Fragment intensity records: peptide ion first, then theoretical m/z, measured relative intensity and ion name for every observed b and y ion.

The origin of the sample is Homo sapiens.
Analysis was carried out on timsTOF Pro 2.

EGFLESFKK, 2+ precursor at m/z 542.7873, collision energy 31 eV
275.208 100 y2
334.140 96 b3
509.308 69 y4
638.351 62 y5
751.435 47 y6
898.503 48 y7
955.525 45 y8

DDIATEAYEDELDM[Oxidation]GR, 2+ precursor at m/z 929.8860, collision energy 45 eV
344.145 65 b3
415.182 62 b4
494.203 56 y4
516.230 100 b5
607.287 56 y5
645.273 44 b6
716.310 45 b7
736.329 9 y6
851.356 8 y7
879.373 54 b8
980.399 28 y8
1008.416 11 b9
1123.443 45 b10
1143.462 47 y9
1214.499 76 y10
1252.485 36 b11
1343.542 22 y11
1365.569 9 b12
1444.590 51 y12

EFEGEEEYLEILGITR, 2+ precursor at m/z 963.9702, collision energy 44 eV
276.167 74 y2
592.225 37 b5
672.440 100 y6
801.483 59 y7
914.567 8 y8
1013.373 27 b8
1077.630 46 y9
1126.458 46 b9
1206.673 11 y10

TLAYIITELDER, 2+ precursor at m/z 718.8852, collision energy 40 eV
215.139 59 b2
286.176 65 b3
304.162 100 y2
419.188 35 y3
449.239 78 b4
532.273 23 y4
562.324 27 b5
661.315 32 y5
675.408 22 b6
762.363 89 y6
776.455 17 b7
875.447 75 y7
988.531 46 y8
1151.594 28 y9
1222.631 24 y10

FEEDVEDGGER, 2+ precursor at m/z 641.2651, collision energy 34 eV
277.118 22 b2
406.161 43 b3
418.204 38 y4
521.188 39 b4
533.231 35 y5
620.256 15 b5
662.274 100 y6
749.299 29 b6
761.342 61 y7
864.326 20 b7
876.369 77 y8
1005.412 99 y9
1134.455 34 y10